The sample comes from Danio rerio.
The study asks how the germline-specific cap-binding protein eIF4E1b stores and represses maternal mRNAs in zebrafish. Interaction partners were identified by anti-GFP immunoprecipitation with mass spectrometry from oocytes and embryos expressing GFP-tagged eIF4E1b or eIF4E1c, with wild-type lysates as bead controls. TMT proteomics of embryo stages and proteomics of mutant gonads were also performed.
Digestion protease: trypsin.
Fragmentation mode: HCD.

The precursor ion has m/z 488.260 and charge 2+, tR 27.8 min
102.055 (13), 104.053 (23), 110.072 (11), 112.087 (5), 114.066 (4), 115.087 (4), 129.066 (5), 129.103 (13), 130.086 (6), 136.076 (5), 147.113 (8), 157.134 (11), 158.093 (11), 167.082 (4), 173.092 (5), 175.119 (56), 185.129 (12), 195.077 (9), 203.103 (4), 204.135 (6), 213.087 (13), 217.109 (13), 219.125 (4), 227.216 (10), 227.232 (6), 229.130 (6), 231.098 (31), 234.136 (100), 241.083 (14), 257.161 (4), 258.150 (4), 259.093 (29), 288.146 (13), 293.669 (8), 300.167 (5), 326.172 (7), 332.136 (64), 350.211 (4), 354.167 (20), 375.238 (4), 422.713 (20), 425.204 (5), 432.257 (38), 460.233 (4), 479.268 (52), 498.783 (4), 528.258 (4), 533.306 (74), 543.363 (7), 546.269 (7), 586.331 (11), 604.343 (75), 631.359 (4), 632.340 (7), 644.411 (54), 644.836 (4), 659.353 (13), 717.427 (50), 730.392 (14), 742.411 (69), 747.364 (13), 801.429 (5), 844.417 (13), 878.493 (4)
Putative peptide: EELATGTVR, 0.99
Matched intensity: 43% | Backbone bonds with an ion: 6 of 8 | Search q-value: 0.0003 | Taxon: Danio rerio | Observed mass: 974.505 Da | Residues whose order the peaks leave open: T7-V8
Identified fragments: [(102.055, "a1"), (112.087, "immonium R-NH3"), (157.134, "int LA-CO"), (158.093, "y1-NH3"), (173.092, "int AT"), (175.119, "y1"), (185.129, "int LA"), (231.098, "a2"), (241.083, "b2-H2O"), (257.161, "y2-NH3"), (258.150, "y5-H2O(2+)"), (259.093, "b2"), (293.669, "y6-H2O(2+)"), (350.211, "y7-H2O(2+)"), (354.167, "b3-H2O"), (375.238, "y3"), (425.204, "b4-H2O"), (432.257, "y4"), (533.306, "y5"), (586.331, "y6-H2O"), (604.343, "y6"), (717.427, "y7")]